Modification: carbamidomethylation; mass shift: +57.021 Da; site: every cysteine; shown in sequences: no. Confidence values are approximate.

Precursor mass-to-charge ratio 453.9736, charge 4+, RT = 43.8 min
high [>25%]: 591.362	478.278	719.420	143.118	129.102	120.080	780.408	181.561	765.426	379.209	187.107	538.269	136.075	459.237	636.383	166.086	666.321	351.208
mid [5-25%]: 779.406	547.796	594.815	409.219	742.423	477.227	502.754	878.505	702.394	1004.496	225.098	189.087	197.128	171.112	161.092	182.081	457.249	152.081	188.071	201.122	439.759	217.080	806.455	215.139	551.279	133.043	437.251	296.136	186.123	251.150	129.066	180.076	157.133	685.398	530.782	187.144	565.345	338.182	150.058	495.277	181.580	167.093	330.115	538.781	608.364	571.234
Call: KNCGQMSEIEAKVRY
Assignment confidence: confident, 99%
Molecular formula: C75H125N23O25S2; Monoisotopic mass: 1811.8658 Da; Precursor error: -0.3 ppm; Matched intensity: 16%; Cleavages seen: 8 of 14; Taxon: Homo sapiens; Termini: one end was not made by the enzyme
Peaks accounted for:
133.043  immonium C(cam)
136.075  immonium Y
182.081  y1
338.182  y2
437.251  y3
439.759  y7^2
495.277  y8-H2O^2
547.796  y9^2
565.345  y4
571.234  b5-NH3
636.383  y5
765.426  y6
878.505  y7

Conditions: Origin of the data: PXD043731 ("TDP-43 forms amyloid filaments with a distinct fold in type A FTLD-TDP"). The material is from Homo sapiens. Digest: chymotrypsin. MS2 spectra: HCD, acquired on Orbitrap Eclipse.